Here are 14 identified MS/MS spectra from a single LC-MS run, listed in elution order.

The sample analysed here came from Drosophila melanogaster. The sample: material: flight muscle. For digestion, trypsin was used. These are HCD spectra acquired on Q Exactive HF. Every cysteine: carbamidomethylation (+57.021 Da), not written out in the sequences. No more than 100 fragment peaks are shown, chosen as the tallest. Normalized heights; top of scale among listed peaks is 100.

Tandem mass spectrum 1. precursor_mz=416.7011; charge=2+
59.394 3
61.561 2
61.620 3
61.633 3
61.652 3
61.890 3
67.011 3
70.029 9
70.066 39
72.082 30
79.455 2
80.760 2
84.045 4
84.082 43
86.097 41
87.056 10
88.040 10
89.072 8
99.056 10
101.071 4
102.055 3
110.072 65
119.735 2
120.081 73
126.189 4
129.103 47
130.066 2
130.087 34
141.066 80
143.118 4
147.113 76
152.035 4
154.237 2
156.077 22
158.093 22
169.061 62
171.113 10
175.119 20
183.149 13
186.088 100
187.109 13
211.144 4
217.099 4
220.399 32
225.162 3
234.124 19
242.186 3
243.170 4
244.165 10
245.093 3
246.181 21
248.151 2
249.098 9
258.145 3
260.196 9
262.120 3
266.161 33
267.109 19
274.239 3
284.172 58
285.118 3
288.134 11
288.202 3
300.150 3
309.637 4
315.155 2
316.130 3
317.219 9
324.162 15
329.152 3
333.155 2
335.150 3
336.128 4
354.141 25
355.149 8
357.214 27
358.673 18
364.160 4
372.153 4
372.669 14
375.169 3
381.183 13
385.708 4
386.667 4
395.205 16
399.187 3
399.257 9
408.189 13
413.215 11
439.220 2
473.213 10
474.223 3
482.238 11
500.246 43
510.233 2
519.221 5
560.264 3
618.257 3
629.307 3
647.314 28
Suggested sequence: ANFSEHK
Confidence: firm
What each peak is:
84.05  immonium E-H2O
84.08  immonium K-NH3
87.06  immonium N
102.06  immonium E
110.07  immonium H
120.08  immonium F
129.10  y1-H2O
130.09  y1-NH3
147.11  y1
158.09  a2
169.06  b2-NH3
186.09  b2
234.12  internal NF-CO
249.10  internal EH-H2O
262.12  internal NF
266.16  y2-H2O
267.11  internal EH
284.17  y2
315.16  y5-H2O++
316.13  b3-NH3
324.16  y5++
333.16  b3
336.13  internal SEH-H2O
354.14  internal SEH
372.67  y6-NH3++
381.18  y6++
395.21  y3-H2O
408.19  precursor-NH3++
413.22  y3
482.24  y4-H2O
500.25  y4
629.31  y5-H2O
647.31  y5

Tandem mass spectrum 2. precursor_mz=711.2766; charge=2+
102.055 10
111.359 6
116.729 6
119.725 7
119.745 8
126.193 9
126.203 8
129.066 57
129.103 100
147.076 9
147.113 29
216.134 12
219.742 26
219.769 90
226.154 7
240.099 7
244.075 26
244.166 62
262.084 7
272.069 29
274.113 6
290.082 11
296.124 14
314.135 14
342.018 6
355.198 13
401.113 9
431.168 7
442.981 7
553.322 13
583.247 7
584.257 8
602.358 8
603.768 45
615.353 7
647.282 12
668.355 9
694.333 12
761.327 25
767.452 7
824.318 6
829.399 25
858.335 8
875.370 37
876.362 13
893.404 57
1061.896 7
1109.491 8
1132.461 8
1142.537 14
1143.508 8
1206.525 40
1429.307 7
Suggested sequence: ECEQNNNCEPK
Confidence: firm
What each peak is:
102.06  a1
129.10  y1-H2O
147.11  y1
226.15  y2-H2O
244.17  y2
262.08  a2
272.07  b2-H2O
290.08  b2
355.20  y3-H2O
401.11  b3-H2O
647.28  y5
761.33  y6
858.34  y7-NH3
875.37  y7

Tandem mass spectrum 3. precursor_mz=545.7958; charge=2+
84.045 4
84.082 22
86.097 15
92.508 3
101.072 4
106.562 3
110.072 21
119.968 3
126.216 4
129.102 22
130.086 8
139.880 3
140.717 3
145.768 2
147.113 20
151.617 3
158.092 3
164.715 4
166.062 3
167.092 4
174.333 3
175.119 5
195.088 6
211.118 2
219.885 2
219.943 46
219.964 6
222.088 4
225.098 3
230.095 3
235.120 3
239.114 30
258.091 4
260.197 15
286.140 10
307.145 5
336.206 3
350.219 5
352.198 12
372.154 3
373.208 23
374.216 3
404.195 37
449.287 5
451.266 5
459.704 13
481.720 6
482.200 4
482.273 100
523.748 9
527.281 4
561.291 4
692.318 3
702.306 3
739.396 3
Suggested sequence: THIVHVPCK
Confidence: firm
What each peak is:
84.08  immonium K-NH3
86.10  immonium L/I
110.07  immonium H
129.10  y1-H2O
130.09  y1-NH3
147.11  y1
211.12  a2
239.11  b2
307.15  y2
350.22  internal HIV
352.20  b3
404.20  y3
449.29  internal IVHV
451.27  b4
739.40  y6

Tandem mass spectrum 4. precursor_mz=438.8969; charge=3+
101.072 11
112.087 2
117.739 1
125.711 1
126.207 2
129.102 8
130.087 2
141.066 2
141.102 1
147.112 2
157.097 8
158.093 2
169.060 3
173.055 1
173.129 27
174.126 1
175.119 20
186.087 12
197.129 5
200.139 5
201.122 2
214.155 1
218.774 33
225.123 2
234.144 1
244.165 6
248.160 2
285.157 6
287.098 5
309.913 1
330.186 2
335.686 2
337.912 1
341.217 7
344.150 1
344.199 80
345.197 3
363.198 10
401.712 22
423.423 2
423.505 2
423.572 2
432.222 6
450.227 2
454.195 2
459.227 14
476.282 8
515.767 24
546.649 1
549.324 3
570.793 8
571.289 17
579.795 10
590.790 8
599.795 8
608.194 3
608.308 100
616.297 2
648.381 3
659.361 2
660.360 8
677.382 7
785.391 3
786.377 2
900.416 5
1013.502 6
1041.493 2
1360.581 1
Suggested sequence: VGQLDDVRQER
Confidence: firm
What each peak is:
101.07  immonium Q
112.09  immonium R-NH3
129.10  a2
157.10  b2
158.09  y1-NH3
175.12  y1
186.09  internal GQ
285.16  b3
335.69  y5-NH3++
344.20  y5++
401.71  y6++
432.22  y3
459.23  y7++
515.77  y8++
571.29  y4-NH3
579.80  y9++
599.80  y10-NH3++
608.31  y10++
785.39  y6-NH3
900.42  y7-NH3
1013.50  y8-NH3

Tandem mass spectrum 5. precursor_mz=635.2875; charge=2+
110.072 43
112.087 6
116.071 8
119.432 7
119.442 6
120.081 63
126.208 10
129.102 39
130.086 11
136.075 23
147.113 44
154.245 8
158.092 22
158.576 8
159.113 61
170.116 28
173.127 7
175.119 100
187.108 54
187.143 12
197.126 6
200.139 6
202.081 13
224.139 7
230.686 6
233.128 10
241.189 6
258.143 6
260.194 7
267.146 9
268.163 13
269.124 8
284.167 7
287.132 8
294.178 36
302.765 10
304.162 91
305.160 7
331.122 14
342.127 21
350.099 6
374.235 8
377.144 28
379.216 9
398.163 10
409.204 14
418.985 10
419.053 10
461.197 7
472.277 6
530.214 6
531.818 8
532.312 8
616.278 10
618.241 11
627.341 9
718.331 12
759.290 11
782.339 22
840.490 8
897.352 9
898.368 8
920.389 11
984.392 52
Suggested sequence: VSVSDM[+15.9949]PEDFK
Confidence: firm
What each peak is:
120.08  immonium F
129.10  y1-H2O
130.09  y1-NH3
147.11  y1
159.11  a2
187.11  b2
268.16  b3-H2O
294.18  y2
342.13  internal PED
350.10  internal SDM[+15.9949]
409.20  y3
782.34  y6
897.35  y7
920.39  y8-CH4SO
984.39  y8

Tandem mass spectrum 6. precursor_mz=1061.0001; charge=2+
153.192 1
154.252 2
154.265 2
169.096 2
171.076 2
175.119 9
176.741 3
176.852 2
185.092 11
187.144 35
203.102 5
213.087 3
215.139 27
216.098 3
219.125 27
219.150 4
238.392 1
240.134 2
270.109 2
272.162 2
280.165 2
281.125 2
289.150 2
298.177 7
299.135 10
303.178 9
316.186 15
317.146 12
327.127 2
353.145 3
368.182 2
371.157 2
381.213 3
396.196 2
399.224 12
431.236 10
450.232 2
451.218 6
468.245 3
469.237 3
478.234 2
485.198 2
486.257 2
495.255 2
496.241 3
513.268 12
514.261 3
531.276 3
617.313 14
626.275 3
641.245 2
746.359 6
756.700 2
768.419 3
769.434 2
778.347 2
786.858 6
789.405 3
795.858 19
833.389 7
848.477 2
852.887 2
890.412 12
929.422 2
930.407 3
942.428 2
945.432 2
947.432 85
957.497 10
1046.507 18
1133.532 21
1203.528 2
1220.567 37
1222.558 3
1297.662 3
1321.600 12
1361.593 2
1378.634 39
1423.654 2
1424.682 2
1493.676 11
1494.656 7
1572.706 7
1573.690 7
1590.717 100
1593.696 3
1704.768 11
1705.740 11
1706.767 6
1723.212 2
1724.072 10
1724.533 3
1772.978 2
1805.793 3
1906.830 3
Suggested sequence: TITTNPDGTSSVGGSEWQQR
Confidence: firm
What each peak is:
175.12  y1
185.09  internal PD-CO
187.14  a2
203.10  internal TT
213.09  internal PD
215.14  b2
216.10  internal TN
270.11  internal PDG
298.18  b3-H2O
299.14  internal TTN-H2O
303.18  y2
316.19  b3
317.15  internal TTN
327.13  internal NPD
371.16  internal PDGT
399.22  b4-H2O
431.24  y3
513.27  b5-H2O
531.28  b5
617.31  y4
746.36  y5
786.86  y15-H2O++
795.86  y15++
833.39  y6
852.89  y16++
890.41  y7
929.42  y8-H2O
930.41  y8-NH3
947.43  y8
1046.51  y9
1133.53  y10
1203.53  y11-NH3
1220.57  y11
1321.60  y12
1378.63  y13
1493.68  y14
1572.71  y15-H2O
1573.69  y15-NH3
1590.72  y15
1704.77  y16
1805.79  y17

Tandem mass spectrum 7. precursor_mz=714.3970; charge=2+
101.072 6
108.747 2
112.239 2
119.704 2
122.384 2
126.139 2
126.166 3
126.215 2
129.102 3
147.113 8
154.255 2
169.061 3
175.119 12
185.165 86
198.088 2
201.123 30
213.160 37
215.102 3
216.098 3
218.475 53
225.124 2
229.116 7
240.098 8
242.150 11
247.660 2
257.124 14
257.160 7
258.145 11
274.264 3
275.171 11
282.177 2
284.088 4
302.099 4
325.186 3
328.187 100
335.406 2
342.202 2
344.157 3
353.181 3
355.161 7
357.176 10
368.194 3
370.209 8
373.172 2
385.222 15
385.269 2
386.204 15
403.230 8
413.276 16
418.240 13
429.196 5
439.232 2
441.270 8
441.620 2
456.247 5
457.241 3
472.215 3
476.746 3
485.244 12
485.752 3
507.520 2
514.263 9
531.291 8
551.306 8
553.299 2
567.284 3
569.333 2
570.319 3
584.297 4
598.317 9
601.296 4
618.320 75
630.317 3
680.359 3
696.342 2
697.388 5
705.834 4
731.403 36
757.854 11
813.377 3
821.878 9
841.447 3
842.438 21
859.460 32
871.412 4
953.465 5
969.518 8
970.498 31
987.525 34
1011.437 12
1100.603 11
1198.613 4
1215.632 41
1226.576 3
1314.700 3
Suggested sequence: IVDIQQISQQQK
Confidence: firm
What each peak is:
101.07  immonium Q
129.10  y1-H2O
147.11  y1
185.17  a2
198.09  internal SQ-H2O
201.12  internal IS
213.16  b2
215.10  internal VD
216.10  internal SQ
229.12  internal DI
242.15  internal IQ
257.12  internal QQ
257.16  y2-H2O
258.15  y2-NH3
275.17  y2
328.19  b3
344.16  internal SQQ
357.18  internal DIQ
370.21  internal IQQ
385.22  y3-H2O
386.20  y3-NH3
403.23  y3
413.28  a4
441.27  b4
456.25  internal VDIQ
457.24  internal QQIS
472.22  internal SQQQ
485.75  y8-NH3++
514.26  y4-NH3
531.29  y4
569.33  b5
601.30  y5-NH3
618.32  y5
680.36  b6-NH3
697.39  b6
731.40  y6
841.45  y7-H2O
842.44  y7-NH3
859.46  y7
969.52  y8-H2O
970.50  y8-NH3
987.53  y8
1100.60  y9
1198.61  y10-NH3
1215.63  y10
1314.70  y11

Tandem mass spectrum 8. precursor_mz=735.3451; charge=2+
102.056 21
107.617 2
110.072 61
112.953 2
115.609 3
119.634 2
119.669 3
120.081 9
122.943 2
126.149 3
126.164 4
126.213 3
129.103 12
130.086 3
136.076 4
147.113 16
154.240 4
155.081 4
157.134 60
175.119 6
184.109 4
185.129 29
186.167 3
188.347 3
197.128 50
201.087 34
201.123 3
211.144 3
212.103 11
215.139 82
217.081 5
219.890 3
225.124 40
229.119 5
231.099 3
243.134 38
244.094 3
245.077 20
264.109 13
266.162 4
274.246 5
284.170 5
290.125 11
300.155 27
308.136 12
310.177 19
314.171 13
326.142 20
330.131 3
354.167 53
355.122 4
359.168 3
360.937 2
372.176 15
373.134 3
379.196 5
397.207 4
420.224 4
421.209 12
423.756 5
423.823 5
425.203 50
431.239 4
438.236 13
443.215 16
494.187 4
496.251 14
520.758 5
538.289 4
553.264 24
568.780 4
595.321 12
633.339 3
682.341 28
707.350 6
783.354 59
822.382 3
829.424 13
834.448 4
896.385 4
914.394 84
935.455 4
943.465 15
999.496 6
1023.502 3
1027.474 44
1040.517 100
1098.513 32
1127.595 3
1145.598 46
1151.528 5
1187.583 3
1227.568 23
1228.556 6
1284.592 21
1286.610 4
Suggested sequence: ELEALMTEDQYK
Confidence: firm
What each peak is:
102.06  a1
129.10  y1-H2O
130.09  y1-NH3
136.08  immonium Y
147.11  y1
157.13  internal AL-CO
185.13  internal AL
201.09  internal EA
215.14  a2
217.08  internal ED-CO
225.12  b2-H2O
231.10  internal TE
243.13  b2
244.09  internal DQ
245.08  internal ED
310.18  y2
314.17  internal LEA
354.17  b3-H2O
372.18  b3
373.13  internal EDQ
420.22  y3-H2O
421.21  y3-NH3
425.20  b4-H2O
438.24  y3
443.22  b4
538.29  b5-H2O
553.26  y4
783.35  y6
896.39  y7-H2O
914.39  y7
1027.47  y8
1098.51  y9
1227.57  y10
Probable co-eluting peptide: STHPLLDFEFHK (2+), giving y2 284.17, y3 431.24, y5 707.35, y6 822.38, y9 1145.60, b10 1187.58

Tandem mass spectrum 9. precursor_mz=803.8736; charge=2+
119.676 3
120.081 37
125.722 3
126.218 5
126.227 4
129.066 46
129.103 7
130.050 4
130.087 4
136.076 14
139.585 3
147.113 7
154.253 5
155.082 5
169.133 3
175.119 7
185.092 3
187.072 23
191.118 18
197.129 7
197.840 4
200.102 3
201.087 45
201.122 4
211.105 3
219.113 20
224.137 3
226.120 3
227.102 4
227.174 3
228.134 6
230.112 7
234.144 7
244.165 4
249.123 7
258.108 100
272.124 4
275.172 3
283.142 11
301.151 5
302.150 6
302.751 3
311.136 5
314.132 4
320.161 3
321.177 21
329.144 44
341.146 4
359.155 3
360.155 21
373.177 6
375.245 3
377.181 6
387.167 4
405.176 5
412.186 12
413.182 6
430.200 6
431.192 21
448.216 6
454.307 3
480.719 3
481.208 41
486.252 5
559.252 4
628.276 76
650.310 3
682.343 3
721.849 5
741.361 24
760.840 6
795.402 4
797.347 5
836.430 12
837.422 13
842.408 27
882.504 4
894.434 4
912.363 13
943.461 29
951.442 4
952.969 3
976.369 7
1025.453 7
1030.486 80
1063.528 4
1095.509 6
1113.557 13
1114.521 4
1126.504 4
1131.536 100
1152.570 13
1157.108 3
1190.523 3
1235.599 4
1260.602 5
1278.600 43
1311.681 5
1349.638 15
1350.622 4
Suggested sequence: AGEAFTSTTIFCSSK
Confidence: firm
What each peak is:
120.08  immonium F
129.07  b2
129.10  y1-H2O
130.09  y1-NH3
147.11  y1
187.07  internal GE
191.12  internal AF-CO
201.09  internal EA
219.11  internal AF
230.11  a3
234.14  y2
249.12  internal FT
258.11  b3
301.15  a4
302.15  internal AFT-H2O
311.14  b4-H2O
320.16  internal AFT
321.18  y3
329.14  b4
405.18  internal GEAF
481.21  y4
559.25  b6-H2O
628.28  y5
741.36  y6
842.41  y7
943.46  y8
1030.49  y9
1131.54  y10
1260.60  y11-H2O
1278.60  y11
1349.64  y12

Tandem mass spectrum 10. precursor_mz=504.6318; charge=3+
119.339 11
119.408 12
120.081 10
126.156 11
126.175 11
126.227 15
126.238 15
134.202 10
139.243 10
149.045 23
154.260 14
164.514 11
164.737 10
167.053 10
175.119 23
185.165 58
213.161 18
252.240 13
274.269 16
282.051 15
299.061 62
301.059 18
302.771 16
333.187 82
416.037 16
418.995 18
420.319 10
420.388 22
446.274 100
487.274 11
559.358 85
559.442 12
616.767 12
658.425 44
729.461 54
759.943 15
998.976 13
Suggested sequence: VIEGVDAVAVILGTR
Confidence: firm
What each peak is:
175.12  y1
185.17  a2
213.16  b2
333.19  y3
446.27  y4
559.36  y5
658.43  y6
729.46  y7

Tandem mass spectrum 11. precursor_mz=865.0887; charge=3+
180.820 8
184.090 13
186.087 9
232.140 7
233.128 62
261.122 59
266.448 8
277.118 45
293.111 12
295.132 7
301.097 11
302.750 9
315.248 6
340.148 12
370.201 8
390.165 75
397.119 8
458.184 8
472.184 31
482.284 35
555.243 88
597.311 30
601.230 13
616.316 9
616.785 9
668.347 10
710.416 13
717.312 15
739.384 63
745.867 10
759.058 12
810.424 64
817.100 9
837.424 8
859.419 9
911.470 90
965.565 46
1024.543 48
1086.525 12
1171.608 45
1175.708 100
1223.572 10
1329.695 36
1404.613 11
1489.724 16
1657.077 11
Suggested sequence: QGYGTEVAANLCGTFLTAAADLHGR
Confidence: firm
What each peak is:
186.09  b2
232.14  y2
482.28  y4
597.31  y5
668.35  y6
739.38  y7
810.42  y8
859.42  precursor-NH3+++
911.47  y9
1086.53  b11-H2O
1329.70  y13
1404.61  b14-H2O
1489.72  y14

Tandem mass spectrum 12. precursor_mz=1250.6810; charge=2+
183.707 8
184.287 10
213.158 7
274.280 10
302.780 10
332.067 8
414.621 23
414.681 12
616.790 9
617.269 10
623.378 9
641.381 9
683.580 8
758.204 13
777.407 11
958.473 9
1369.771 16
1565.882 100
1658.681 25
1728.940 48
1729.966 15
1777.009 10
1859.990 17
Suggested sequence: VIVESLMYPVSLDILHQIFQR
Confidence: good
What each peak is:
213.16  b2
623.38  b6-H2O
641.38  b6
1369.77  y11
1565.88  y13
1728.94  y14
1859.99  y15

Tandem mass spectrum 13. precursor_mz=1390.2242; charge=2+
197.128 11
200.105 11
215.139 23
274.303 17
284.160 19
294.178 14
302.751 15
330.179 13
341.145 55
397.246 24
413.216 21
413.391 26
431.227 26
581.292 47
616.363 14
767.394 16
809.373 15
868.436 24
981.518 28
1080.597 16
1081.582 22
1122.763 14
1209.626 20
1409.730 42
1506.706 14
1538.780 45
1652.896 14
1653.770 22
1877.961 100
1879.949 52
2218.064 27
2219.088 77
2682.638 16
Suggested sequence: ITLSFPDQPELESLEVLTSVTGEFK
Confidence: good
What each peak is:
197.13  b2-H2O
215.14  b2
294.18  y2
341.15  internal PDQ
397.25  b4-H2O
581.29  y5
767.39  y7
868.44  y8
981.52  y9
1080.60  y10
1209.63  y11
1409.73  y13
1538.78  y14
1877.96  y17
2218.06  y20

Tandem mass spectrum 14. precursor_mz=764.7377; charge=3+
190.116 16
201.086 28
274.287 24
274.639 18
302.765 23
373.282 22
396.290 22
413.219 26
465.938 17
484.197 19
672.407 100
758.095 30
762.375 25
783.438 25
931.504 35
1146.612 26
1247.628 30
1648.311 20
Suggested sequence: EAVSDFLVALTSQMQPAMLLK
Confidence: good
What each peak is:
201.09  b2
373.28  y3
413.22  internal PAML
484.20  b5-H2O
672.41  y6
762.38  b7
783.44  y7-NH3
931.50  y8
1146.61  b11
1247.63  y11